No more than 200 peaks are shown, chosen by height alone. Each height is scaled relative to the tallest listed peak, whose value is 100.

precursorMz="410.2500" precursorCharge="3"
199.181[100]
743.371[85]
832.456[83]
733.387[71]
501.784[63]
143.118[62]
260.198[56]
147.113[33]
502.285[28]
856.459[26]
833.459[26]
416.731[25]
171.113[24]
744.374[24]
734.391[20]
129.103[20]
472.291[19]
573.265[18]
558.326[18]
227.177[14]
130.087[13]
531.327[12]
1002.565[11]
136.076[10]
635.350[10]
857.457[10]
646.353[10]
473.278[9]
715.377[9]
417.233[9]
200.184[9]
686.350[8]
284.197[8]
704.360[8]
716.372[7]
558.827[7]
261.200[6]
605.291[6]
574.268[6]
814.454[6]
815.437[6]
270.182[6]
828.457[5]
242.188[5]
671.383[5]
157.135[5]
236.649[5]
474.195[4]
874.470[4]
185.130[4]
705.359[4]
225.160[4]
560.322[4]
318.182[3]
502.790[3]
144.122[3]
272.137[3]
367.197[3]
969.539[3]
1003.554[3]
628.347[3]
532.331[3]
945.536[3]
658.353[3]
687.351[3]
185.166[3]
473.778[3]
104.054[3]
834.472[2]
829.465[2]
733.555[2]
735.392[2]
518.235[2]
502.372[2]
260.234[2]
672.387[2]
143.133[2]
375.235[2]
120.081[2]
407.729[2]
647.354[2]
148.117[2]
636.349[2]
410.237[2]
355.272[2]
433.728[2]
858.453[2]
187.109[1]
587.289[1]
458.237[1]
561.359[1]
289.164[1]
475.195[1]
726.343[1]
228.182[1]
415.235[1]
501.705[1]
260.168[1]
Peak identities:
y1 +K 147.113
y2 +I 260.198
y4 +RD 531.327
y5 +D 646.353
y6 +S 733.387
y6^2+ 367.197
y7 +V 832.456
y7^2+ 416.731
y8 +I 945.536
y8^2+ 473.278
y9 +G 1002.565
y9^2+ 501.784
y10^2+ +I 558.326
b2 +LI 227.177
b3 +G 284.197
b9 969.539
y1-H2O 129.103
y1-NH3 130.087
y2-H2O 242.188
y5-H2O 628.347
y6-H2O 715.377
y7-H2O^2+ 407.729
a2 199.181
int(IG-CO) 143.118
int(IG) 171.113
int(VS) 187.109
int(GIV) 270.182
int(DR) 272.137
int(VSDR) 458.237
int(SDRD) 474.195
int(IG-CO) isotope 144.122
y1 isotope 148.117
a2 isotope 200.184
b2 isotope 228.182
y2 isotope 261.200
y7^2+ isotope 417.233
y8^2+ isotope 473.778
int(SDRD) isotope 475.195
y9^2+ isotope 502.285
y9^2+ 2nd isotope 502.790
y4 isotope 532.331
y10^2+ isotope 558.827
y5 isotope 647.354
y6 isotope 734.391
y6 2nd isotope 735.392
y7 isotope 833.459
Candidate: LIGIVSDRDIK
Certainty: very high
Could also be: none found
Modifications: none; Elemental formula: C54H97N15O17; Monoisotopic mass: 1227.7187 Da; Error: +7.7 ppm; Bond coverage: 9 of 10; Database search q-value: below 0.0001; Protein: CBS domain protein/ACT domain protein (DVU_2774, Q727T0); Species: Nitratidesulfovibrio vulgaris; Neutral mass: 1227.728 Da

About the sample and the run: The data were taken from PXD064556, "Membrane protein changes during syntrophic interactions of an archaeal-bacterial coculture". The study's record names Nitratidesulfovibrio vulgaris str. Hildenborough and Methanococcus maripaludis S2. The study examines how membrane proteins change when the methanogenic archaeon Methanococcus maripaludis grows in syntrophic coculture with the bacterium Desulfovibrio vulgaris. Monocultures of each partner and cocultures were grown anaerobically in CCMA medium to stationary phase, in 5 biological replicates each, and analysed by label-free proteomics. Conditions of this sample: material: whole cells; medium: CCMA medium, anaerobic, 37 °C; time: stationary phase. Enzymatic digestion was performed using trypsin. Fragment spectra were generated by HCD and measured on Orbitrap Exploris 480.